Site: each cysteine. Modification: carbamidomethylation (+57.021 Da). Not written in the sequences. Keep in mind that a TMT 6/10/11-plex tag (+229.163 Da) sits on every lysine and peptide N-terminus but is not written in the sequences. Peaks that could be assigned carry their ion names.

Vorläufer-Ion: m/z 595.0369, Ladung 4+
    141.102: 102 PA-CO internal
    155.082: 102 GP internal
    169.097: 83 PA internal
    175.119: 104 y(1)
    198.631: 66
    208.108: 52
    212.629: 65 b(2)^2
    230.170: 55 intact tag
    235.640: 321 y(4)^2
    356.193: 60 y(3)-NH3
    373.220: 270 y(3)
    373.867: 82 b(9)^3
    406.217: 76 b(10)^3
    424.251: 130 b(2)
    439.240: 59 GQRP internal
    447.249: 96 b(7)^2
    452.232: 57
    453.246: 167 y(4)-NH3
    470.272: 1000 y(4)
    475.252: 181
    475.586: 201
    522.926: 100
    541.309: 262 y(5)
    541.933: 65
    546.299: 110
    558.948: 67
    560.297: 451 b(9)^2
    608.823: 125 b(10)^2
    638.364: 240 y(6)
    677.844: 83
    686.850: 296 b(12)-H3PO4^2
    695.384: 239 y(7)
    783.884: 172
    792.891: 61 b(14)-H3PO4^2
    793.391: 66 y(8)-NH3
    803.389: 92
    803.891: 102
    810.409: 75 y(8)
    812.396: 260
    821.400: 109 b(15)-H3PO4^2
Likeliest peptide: GHAGGQRPEPSS(+79.97)PDGPAPPTR
Confidence: good
Other possibilities: GHAGGQRPEPS(+79.97)SPDGPAPPTR, speculative
The peaks do not settle the modification site.
Formula: C94[13C]4H155N31[15N]O35P
Theoretical neutral mass: 2376.1175 Da
Mass error: +0.4 ppm
Matched intensity: 74%
Cleavages seen: 11 of 20
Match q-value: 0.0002
Protein: GTP-binding protein REM 2 (Rem2, Q9WTY2)
Residues: 285-305
Organism: Rattus norvegicus
Observed mass: 2376.118 Da

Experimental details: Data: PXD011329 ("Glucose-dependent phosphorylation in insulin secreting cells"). Sampled organism(s): Rattus norvegicus. Conditions of this sample: strain: INS-1E; material: cell lysate; medium: Krebs-Ringer bicarbonate HEPES buffer; extract: TiO2 phosphopeptide-enriched; multiplexed conditions: high glucose 16.7 mM and low glucose 2.5 mM at 5, 30 and 60 min. Proteins were digested with trypsin. Instrument: LTQ Orbitrap Elite.